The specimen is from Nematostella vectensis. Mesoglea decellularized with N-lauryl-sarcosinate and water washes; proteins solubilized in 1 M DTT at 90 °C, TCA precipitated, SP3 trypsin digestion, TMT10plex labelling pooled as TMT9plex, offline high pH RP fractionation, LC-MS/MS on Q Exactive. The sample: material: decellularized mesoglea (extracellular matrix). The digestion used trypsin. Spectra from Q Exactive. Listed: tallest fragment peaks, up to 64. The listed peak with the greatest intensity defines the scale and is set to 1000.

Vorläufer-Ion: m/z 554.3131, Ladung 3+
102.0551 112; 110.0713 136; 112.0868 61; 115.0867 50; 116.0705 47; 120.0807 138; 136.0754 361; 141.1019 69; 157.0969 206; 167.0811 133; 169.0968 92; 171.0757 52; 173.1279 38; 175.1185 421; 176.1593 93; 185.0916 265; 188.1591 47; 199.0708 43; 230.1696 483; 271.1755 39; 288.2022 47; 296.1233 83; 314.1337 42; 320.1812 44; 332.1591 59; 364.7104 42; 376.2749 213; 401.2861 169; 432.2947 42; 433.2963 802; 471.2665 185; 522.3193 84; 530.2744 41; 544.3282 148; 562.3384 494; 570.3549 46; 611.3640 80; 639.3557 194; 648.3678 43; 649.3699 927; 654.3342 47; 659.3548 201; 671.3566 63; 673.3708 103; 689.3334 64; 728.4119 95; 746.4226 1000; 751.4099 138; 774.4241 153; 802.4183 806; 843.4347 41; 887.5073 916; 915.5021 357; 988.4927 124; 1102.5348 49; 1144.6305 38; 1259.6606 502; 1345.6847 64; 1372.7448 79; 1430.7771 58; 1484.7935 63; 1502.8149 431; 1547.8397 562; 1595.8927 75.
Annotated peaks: 376.2749: y(1), 433.2963: y(2), 562.3384: y(3), 649.3699: y(4), 746.4226: y(5), 1547.8397: y(12), 774.4241: y(12)^2, 471.2665: b(4), 639.3557: b(6), 320.1812: b(6)^2, 802.4183: b(7), 915.5021: b(8), 544.3282: y(3)-18, 728.4119: y(5)-18, 364.7104: y(5)-18^2, 173.1279: a(2), 611.3640: a(6), 887.5073: a(8), 141.1019: int PA-28, 157.0969: int PS-28, 167.0811: int PS-18, 169.0968: int PA, 185.0916: int PS, 296.1233: int PSE-18, 314.1337: int PSE, 332.1591: int PAY, 102.0551: E immonium, 112.0868: R-17 immonium, 136.0754: Y immonium, 230.1696: cleaved tag
Best match: LSNRPAYLPSEGK[+229.1629]
Confidence in the match: confident
Not ruled out: none close
Modified residues: a TMT 6/10/11-plex tag on K13
Formula: C71[13C]4H122N19[15N]O22
Theoretical neutral mass: 1659.9147 Da
Intensity explained: 71%
Bonds covered: 9 of 12
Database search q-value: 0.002
Residues whose order the peaks leave open: S2-R4, P5-A6